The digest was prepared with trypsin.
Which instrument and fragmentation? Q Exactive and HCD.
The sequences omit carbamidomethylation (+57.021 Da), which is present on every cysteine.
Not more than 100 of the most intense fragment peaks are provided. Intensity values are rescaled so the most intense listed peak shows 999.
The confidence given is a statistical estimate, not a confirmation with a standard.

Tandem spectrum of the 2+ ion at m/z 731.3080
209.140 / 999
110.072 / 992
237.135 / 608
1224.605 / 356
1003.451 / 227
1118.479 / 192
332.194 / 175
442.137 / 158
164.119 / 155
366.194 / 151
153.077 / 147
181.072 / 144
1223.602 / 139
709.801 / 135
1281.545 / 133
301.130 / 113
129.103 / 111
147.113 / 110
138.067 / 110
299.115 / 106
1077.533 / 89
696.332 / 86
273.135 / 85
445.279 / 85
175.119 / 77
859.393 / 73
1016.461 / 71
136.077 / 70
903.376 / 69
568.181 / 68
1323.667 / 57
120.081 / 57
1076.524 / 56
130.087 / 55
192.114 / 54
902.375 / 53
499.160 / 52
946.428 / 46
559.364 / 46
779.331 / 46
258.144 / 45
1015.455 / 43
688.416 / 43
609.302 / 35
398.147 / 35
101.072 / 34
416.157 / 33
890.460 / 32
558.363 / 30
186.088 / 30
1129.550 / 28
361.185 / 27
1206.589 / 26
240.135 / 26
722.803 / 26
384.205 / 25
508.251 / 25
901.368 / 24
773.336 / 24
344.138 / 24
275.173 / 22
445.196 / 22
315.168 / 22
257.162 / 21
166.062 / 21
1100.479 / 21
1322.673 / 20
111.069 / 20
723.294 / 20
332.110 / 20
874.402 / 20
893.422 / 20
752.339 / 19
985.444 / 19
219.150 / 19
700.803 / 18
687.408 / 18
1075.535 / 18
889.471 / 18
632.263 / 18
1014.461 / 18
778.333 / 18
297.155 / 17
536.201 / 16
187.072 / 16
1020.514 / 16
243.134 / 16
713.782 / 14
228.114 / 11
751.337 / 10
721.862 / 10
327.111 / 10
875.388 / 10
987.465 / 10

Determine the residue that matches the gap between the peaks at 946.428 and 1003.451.
The residue mass of glycine (G) is 57.021, which matches the gap of 57.023.

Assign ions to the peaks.
imm H: 110.072
imm F: 120.081
imm Y: 136.077
a1: 153.077
y1: 175.119
b1: 181.072
b2: 344.138
y3: 361.185
y4: 508.251
y5: 609.302
y11-H2O^2: 632.263
y6: 696.332
y7: 859.393
y8: 946.428
y9-H2O: 985.444
y9: 1003.451
y10: 1118.479
y11: 1281.545

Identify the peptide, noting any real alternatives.
[+43.0058]-HYDGSYSTFGER
Confidence: probable

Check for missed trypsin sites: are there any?
No site was missed.